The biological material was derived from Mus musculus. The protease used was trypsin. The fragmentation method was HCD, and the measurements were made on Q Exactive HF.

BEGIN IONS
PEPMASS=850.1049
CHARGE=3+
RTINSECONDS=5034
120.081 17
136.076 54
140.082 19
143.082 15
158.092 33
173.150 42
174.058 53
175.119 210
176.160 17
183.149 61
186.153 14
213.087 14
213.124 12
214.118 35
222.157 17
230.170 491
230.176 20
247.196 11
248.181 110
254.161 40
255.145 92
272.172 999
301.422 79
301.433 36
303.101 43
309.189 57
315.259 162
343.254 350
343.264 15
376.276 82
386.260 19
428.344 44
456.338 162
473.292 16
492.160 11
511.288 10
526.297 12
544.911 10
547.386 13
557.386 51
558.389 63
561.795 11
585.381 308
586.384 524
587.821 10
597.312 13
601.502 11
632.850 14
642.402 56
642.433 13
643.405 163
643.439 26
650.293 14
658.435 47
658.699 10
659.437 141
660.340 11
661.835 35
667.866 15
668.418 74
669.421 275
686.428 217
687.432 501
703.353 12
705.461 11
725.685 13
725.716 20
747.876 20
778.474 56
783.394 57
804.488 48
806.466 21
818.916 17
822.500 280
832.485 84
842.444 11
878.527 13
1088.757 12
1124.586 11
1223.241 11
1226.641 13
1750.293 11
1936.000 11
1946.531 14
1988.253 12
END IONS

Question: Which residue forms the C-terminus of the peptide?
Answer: R = arginine.

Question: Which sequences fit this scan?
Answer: [+42.0106]-MEPLHK[+229.1629]DAETAAAAAAVAAADPR [secure]

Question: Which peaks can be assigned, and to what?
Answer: 158.092 -> y1-17, 174.058 -> b1, 175.119 -> y1, 214.118 -> int(AAA), 230.170 -> cleaved tag, 254.161 -> y2-18, 255.145 -> y2-17, 272.172 -> y2, 303.101 -> b2, 561.795 -> b7^2, 597.312 -> b8^2, 650.293 -> b5, 661.835 -> b9^2, 703.353 -> b10-18^2, 705.461 -> int(PLHK[+229.1629]), 747.876 -> b11^2, 783.394 -> b12^2, 818.916 -> b13^2, 1226.641 -> y14